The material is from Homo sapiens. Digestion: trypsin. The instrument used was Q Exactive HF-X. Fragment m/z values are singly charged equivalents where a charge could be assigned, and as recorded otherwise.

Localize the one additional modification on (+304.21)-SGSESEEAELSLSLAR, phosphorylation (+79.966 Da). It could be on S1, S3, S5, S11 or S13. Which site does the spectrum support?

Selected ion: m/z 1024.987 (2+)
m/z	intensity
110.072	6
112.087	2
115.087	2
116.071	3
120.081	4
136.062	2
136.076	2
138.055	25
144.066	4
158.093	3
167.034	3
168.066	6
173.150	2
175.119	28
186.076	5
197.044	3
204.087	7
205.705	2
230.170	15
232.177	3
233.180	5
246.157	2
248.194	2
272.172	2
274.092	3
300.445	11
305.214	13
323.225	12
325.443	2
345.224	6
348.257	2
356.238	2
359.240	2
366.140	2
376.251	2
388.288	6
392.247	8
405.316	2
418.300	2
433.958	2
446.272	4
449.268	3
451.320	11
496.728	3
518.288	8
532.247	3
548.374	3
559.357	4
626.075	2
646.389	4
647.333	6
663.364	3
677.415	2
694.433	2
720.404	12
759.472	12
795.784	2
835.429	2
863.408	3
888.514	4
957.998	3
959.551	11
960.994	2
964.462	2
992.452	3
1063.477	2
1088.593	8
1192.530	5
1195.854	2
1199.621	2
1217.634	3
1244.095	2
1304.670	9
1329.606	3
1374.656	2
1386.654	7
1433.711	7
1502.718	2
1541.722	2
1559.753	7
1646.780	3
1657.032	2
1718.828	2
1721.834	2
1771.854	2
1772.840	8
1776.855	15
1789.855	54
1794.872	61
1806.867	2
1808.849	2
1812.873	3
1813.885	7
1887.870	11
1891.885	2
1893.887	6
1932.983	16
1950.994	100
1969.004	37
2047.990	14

Evidence: b1 at 392.247 and b2 at 449.268. Fits S3. Does not fit S1. The modification must be on S3, not on S5, to fit y12 at 1304.670 and y13 at 1433.711. A modification at S3 accounts for y7 at 759.472, y9 at 959.551 and y12 at 1304.670, whereas one at S11 does not. S3 carries the modification: (+304.21)-SGS(+79.97)ESEEAELSLSLAR.

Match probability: 0.99
Peak labels: y1 +R (175.119); y2 +A (246.157); y3 +L (359.240); y4 +S (446.272); y5 +L (559.357); y6 +S (646.389); y7 +L (759.472); y8 +E (888.514); y9 +A (959.551); y10 +E (1088.593); y11 +E (1217.634); y12 +S (1304.670); y13 +E (1433.711); b1 +(+304.21)-S (392.247); b2 +G (449.268); y1-NH3 (158.093); y11-H2O (1199.621); y15-H3PO4 (1559.753); b3-H3PO4 (518.288); b4-H3PO4 (647.333); b6-H3PO4 (863.408); b7-H3PO4 (992.452); b8-H3PO4 (1063.477); b9-H3PO4 (1192.530); Imm-R-NH3 (112.087); tag ion (305.214)